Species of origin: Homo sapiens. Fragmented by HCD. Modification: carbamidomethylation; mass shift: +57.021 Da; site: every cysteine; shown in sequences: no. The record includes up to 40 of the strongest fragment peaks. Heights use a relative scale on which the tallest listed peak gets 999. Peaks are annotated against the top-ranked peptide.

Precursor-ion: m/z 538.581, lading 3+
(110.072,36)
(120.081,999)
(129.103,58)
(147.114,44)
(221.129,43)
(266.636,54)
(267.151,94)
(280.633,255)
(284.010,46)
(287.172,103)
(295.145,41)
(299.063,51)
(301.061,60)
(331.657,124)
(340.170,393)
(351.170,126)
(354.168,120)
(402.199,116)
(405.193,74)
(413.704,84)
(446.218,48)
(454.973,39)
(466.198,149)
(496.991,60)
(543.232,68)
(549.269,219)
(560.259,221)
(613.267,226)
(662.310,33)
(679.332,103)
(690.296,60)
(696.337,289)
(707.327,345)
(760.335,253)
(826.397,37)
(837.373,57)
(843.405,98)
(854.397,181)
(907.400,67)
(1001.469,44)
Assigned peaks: 120.081 imm(F), 707.327 b6+, 696.337 y6-CH4SO+, 280.633 b5++, 760.335 y6+, 613.267 y5+, 560.259 b5+, 549.269 y5-CH4SO+, 854.397 b7+, 466.198 y4+, 351.170 y3+, 354.168 b6++, 402.199 y4-CH4SO+, 287.172 y3-CH4SO+, 679.332 a6+, 843.405 y7-CH4SO+, 267.151 internal-FF-CO, 543.232 b5-NH3+, 907.400 y7+, 690.296 b6-NH3+, 129.103 y1-H2O+, 837.373 b7-NH3+, 446.218 b4+, 147.114 y1+, 1001.469 b8+, 295.145 internal-FF, 826.397 a7+, 110.072 imm(H)
Peptide call: PPHNNFFFFDGM[Oxidation]K (confidence 99%)
Modifications: oxidation on M12 | Molecular formula: C77H100N18O19S | Backbone bonds with an ion: 8 of 12 | Protein: SUMO-activating enzyme subunit 1 (SAE1, Q9UBE0) | Location: 323-335 | Species: Homo sapiens | Order taken from the database: P1-N4, G11-M12